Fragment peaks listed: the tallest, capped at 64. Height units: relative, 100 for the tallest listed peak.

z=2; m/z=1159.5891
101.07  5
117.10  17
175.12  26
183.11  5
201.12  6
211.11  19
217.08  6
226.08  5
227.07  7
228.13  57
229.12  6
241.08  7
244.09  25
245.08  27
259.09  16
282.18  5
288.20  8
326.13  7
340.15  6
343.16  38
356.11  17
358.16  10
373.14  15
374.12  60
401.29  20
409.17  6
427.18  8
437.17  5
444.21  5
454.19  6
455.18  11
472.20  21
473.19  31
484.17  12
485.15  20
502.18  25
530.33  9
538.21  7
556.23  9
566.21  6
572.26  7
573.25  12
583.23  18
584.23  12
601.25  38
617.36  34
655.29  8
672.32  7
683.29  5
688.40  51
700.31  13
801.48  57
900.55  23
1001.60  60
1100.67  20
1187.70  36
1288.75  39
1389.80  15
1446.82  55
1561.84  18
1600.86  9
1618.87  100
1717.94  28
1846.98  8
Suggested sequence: VQDEEVGDGTTSVTVLASELLR
Certainty: 99%
Elemental formula: C97H164N26O39
Mass error: -0.5 ppm
Matched intensity: 91%
Bonds covered: 20 of 21
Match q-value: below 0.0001
Source protein: T-complex protein 1 subunit beta (CCT2, Q9W392)
Observed mass: 2317.164 Da
Assigned peaks: {"1618.87": "y16", "1001.60": "y9", "374.12": "int. DEE", "228.13": "b2", "801.48": "y7", "1446.82": "y14", "688.40": "y6", "1288.75": "y12", "601.25": "b5", "343.16": "b3", "1187.70": "y11", "617.36": "y5", "473.19": "int. DEEV", "1717.94": "y17", "245.08": "int. DE", "175.12": "y1", "244.09": "int. QD", "502.18": "int. QDEE", "900.55": "y8", "472.20": "b4", "1100.67": "y10", "401.29": "y3", "211.11": "b2-NH3", "1561.84": "y15", "583.23": "b5-H2O", "356.11": "int. DEE-H2O", "259.09": "int. EE", "1389.80": "y13", "373.14": "int. QDE", "700.31": "b6", "584.23": "b5-NH3", "573.25": "a5", "455.18": "b4-NH3", "358.16": "int. EEV", "1600.86": "y16-H2O", "530.33": "y4", "288.20": "y2", "1846.98": "y18", "241.08": "int. EE-H2O", "326.13": "b3-NH3", "227.07": "int. DE-H2O", "672.32": "a6", "229.12": "int. EV", "454.19": "b4-H2O", "217.08": "int. SE", "201.12": "int. VT", "340.15": "int. EEV-H2O", "183.11": "int. VT-H2O", "101.07": "imm. Q", "444.21": "a4", "683.29": "b6-NH3"}

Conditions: Organism(s): Drosophila melanogaster. Digestion: trypsin. Data were collected with HCD fragmentation on Q Exactive.